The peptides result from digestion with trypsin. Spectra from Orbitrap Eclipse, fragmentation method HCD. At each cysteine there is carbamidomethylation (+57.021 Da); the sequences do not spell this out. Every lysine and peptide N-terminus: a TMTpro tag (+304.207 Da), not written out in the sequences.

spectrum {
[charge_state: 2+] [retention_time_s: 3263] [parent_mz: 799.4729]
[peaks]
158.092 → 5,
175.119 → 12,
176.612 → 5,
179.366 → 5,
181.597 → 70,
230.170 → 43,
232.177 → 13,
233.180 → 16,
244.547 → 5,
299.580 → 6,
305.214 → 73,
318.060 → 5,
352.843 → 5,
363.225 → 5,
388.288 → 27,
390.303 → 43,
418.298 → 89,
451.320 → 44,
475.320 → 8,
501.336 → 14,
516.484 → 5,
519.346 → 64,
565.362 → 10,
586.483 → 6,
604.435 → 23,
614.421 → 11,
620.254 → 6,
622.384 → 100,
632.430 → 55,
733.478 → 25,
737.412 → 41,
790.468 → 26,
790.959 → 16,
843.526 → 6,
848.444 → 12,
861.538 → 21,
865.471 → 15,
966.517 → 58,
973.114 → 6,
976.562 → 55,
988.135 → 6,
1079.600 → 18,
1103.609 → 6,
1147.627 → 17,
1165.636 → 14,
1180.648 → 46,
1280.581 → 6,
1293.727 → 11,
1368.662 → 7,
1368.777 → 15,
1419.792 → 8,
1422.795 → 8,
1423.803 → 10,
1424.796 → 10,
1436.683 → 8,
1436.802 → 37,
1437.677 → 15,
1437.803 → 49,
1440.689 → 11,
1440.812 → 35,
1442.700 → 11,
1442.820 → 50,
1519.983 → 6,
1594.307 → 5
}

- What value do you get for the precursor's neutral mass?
  1596.931 Da, from (m/z − 1.00728) × 2.

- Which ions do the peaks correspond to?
  451.320 [y1 +K] | 565.362 [y2 +N] | 622.384 [y3 +G] | 737.412 [y4 +D] | 865.471 [y5 +Q] | 966.517 [y6 +T] | 1079.600 [y7 +I] | 1180.648 [y8 +T] | 418.298 [b1 +L] | 519.346 [b2 +T] | 632.430 [b3 +I] | 733.478 [b4 +T] | 861.538 [b5 +Q] | 976.562 [b6 +D] | 1147.627 [b8 +GN] | 848.444 [y5-17] | 501.336 [b2-18] | 614.421 [b3-18] | 843.526 [b5-18] | 390.303 [a1] | 604.435 [a3] | 790.468 [p-18(2+)] | 790.959 [p-17(2+)] | 305.214 [cleaved tag]

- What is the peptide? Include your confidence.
  LTITQDGNK [0.99]

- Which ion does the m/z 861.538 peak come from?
  You are looking at b5 at m/z 861.538, which corresponds to the first 5 residues (LTITQ), charge 1+.

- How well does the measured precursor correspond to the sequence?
  m/z (calc) = 799.4739; error = -1.2 ppm.

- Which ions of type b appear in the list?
  b1, b2, b3, b4, b5, b6 and b8.

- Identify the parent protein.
  Fatty acid-binding protein, intestinal (Fabp2, P55050), residues 39 to 47.